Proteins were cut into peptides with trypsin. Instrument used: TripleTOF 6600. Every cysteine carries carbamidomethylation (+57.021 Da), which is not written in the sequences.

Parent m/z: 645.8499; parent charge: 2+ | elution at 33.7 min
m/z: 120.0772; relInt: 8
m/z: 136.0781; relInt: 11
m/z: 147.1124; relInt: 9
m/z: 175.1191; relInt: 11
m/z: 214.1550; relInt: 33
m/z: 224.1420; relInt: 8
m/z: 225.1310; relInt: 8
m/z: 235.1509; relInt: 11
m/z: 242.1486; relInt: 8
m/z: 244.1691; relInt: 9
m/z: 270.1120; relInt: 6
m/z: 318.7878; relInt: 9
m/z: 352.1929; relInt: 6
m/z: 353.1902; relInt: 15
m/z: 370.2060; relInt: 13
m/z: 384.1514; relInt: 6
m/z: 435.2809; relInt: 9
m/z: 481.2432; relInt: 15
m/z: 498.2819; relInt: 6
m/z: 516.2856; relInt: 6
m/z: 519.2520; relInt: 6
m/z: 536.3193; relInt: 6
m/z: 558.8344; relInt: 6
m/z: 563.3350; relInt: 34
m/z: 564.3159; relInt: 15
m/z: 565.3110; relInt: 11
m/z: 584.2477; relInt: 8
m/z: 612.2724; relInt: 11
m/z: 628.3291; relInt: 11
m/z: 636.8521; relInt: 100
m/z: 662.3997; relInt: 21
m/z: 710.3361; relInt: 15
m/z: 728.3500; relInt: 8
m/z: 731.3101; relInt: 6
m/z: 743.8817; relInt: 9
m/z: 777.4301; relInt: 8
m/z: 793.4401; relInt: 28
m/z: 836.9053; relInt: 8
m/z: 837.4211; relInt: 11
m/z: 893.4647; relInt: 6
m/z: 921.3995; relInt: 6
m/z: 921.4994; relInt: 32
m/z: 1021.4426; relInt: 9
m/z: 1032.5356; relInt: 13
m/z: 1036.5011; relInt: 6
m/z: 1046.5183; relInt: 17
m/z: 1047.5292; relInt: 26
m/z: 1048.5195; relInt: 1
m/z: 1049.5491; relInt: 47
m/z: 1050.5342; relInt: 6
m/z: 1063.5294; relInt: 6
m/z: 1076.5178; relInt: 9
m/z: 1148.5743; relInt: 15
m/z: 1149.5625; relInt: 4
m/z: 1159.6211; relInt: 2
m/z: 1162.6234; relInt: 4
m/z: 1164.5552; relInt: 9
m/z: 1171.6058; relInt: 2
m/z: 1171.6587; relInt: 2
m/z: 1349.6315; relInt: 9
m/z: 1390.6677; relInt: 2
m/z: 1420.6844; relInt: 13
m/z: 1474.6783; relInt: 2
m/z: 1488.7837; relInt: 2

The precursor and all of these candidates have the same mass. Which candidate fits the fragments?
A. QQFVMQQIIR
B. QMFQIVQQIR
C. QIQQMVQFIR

C - QIQQMVQFIR. b and y ions that find a matching peak: 2 for A, 2 for B and 9 for C.

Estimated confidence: almost certain
Marked peaks: 175.1191 -> y1, 563.3350 -> y4, 662.3997 -> y5, 793.4401 -> y6, 921.4994 -> y7, 1049.5491 -> y8, 1162.6234 -> y9, 242.1486 -> b2, 370.2060 -> b3, 1032.5356 -> y8-17, 224.1420 -> b2-18, 352.1929 -> b3-18, 481.2432 -> b4-17, 612.2724 -> b5-17, 214.1550 -> a2, 636.8521 -> precursor-18^2+